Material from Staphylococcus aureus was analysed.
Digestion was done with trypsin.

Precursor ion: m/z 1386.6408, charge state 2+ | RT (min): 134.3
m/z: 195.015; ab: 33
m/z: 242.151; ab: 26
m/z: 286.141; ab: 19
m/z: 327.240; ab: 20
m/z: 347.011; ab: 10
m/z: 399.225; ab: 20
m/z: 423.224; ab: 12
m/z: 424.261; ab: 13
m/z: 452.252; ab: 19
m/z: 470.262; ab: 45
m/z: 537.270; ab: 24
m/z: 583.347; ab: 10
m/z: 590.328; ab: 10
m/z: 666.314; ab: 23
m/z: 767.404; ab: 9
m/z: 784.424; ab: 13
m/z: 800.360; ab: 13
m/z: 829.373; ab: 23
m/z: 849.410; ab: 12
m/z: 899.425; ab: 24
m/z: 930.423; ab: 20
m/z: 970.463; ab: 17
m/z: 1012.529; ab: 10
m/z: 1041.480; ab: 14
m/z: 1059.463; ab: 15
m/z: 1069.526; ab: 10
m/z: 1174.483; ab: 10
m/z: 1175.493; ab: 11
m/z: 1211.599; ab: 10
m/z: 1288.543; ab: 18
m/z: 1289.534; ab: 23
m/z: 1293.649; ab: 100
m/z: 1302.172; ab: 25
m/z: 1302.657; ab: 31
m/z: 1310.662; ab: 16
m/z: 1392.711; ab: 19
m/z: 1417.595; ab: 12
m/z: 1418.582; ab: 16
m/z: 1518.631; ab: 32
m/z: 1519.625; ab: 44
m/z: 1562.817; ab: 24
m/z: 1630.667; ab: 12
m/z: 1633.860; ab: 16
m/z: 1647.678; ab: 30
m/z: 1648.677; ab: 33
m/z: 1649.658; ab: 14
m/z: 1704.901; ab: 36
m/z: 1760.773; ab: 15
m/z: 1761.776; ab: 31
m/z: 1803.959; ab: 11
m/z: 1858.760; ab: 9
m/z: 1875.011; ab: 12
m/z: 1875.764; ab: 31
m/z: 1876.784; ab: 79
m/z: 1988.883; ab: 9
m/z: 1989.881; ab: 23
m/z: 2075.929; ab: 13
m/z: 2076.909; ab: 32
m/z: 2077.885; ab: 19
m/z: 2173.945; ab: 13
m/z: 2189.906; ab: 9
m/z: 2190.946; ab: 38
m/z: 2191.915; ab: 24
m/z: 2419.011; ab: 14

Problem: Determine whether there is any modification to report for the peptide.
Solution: No reportable modification.

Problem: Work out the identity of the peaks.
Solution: y3 at 423.224; y4 at 537.270; y5 at 666.314; y6 at 829.373; y7 at 930.423; y8 at 1059.463; y9 at 1174.483; y10 at 1288.543; y11 at 1417.595; y12 at 1518.631; y13 at 1647.678; y14 at 1760.773; y15 at 1875.764; y16 at 1988.883; y17 at 2075.929; y18 at 2189.906; b3 at 242.151; b5 at 470.262; b6 at 583.347; b8 at 784.424; b10 at 1012.529; y13-17 at 1630.667; y15-17 at 1858.760; b5-18 at 452.252; b8-17 at 767.404; int GID at 286.141; int LGID at 399.225; y9 13C at 1175.493; y12 13C at 1519.625; y13 13C at 1648.677; y14 13C at 1761.776

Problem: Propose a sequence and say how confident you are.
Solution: ALGIDINSIDLETENDETYENFEK
How sure: almost certain

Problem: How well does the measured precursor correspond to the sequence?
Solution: The expected m/z is 1386.6403, making the error +0.3 ppm.

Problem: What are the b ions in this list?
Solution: b3, b5, b6, b8 and b10.

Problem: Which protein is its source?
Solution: Catalase (katA, Q9L4S1), residues 482 to 505 (other genes whose proteins hold it: 3).

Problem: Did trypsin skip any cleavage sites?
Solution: None present.